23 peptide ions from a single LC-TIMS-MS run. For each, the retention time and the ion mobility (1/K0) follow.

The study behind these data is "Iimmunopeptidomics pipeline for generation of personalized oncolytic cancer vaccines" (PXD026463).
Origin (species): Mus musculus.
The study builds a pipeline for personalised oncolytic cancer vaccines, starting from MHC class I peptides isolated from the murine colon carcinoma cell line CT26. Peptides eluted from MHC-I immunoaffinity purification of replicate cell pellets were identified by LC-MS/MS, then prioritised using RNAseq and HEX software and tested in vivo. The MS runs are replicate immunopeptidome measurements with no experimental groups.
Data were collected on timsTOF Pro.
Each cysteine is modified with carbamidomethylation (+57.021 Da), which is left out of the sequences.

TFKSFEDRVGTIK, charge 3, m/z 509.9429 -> 1/K0 0.829, RT 10.7 min
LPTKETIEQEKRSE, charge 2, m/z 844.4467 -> 1/K0 1.102, RT 9.9 min
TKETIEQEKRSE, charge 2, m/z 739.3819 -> 1/K0 1.025, RT 3.3 min
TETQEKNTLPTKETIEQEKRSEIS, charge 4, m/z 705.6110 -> 1/K0 0.957, RT 10.1 min
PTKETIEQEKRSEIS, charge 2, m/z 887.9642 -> 1/K0 1.138, RT 10.1 min
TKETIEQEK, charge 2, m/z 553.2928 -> 1/K0 0.905, RT 3.3 min
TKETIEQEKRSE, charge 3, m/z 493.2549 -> 1/K0 0.792, RT 3.3 min
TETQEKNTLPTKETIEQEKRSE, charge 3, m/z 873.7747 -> 1/K0 0.985, RT 9.9 min
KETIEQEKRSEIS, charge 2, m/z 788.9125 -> 1/K0 1.043, RT 10.1 min
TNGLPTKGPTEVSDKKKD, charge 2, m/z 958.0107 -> 1/K0 1.158, RT 9.5 min
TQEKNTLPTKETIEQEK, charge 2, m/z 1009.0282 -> 1/K0 1.207, RT 9.9 min
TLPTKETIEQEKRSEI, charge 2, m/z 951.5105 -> 1/K0 1.197, RT 10.2 min
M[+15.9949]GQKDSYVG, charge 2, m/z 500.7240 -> 1/K0 0.869, RT 8.6 min
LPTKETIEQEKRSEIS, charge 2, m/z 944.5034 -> 1/K0 1.181, RT 10.0 min
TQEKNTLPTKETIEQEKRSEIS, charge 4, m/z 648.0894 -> 1/K0 0.910, RT 10.0 min
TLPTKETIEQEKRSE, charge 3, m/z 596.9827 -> 1/K0 0.890, RT 9.9 min
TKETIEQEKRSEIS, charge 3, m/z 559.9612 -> 1/K0 0.838, RT 9.5 min
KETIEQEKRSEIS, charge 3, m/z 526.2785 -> 1/K0 0.810, RT 9.5 min
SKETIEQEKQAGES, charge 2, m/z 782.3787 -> 1/K0 1.049, RT 9.1 min
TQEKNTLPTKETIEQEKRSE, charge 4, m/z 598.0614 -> 1/K0 0.879, RT 9.8 min
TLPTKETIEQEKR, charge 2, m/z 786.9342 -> 1/K0 1.088, RT 9.8 min
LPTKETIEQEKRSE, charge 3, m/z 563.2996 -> 1/K0 0.861, RT 9.9 min
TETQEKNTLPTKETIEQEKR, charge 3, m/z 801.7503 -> 1/K0 0.960, RT 9.8 min